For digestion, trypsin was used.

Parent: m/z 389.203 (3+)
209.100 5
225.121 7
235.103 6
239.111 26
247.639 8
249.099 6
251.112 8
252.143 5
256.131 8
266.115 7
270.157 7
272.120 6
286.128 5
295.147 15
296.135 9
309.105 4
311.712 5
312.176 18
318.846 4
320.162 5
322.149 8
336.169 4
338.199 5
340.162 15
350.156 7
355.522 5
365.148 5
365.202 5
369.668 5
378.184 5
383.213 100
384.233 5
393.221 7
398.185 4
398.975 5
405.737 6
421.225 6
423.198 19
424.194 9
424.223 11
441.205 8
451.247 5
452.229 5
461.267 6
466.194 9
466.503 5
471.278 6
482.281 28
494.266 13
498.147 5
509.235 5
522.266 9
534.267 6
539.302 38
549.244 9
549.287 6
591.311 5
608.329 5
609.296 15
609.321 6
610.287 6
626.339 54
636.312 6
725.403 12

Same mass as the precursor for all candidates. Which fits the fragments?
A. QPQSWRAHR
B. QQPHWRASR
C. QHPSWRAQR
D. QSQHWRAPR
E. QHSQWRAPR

Answer: A
The b and y ions that match come to 5 for A, 0 for B, 0 for C, 0 for D and 0 for E.

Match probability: 95%
Assigned peaks: 270.157 = y4^2, 295.147 = y2-NH3, 312.176 = y2, 336.169 = b3-H2O, 365.202 = y3-H2O, 383.213 = y3, 423.198 = b4-H2O, 441.205 = b4, 539.302 = y4, 725.403 = y5